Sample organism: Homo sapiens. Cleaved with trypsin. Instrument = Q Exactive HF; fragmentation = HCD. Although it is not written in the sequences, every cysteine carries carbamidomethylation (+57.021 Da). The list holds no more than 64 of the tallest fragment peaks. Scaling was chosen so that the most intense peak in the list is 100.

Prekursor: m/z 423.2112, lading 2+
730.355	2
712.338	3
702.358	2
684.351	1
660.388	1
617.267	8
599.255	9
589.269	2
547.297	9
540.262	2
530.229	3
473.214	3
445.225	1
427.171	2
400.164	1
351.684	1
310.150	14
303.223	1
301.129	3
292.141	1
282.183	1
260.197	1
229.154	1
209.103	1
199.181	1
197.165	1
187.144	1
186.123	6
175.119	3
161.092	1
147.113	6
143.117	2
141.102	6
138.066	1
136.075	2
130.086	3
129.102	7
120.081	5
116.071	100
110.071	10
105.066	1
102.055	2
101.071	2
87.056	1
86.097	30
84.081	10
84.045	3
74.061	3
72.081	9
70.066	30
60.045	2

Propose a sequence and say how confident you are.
{"TAHYGSLP": "98%"}

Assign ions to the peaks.
immonium S at 60.05 | immonium P at 70.07 | a1 at 74.06 | immonium L/I at 86.10 | immonium H at 110.07 | y1 at 116.07 | immonium Y at 136.08 | internal AH at 209.10 | y2 at 229.15 | b3-H2O at 292.14 | internal HY at 301.13 | b3 at 310.15 | b4 at 473.21 | a6 at 589.27 | b6-H2O at 599.26 | b6 at 617.27 | a7 at 702.36 | b7-H2O at 712.34 | b7 at 730.36

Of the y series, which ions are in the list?
y1 and y2.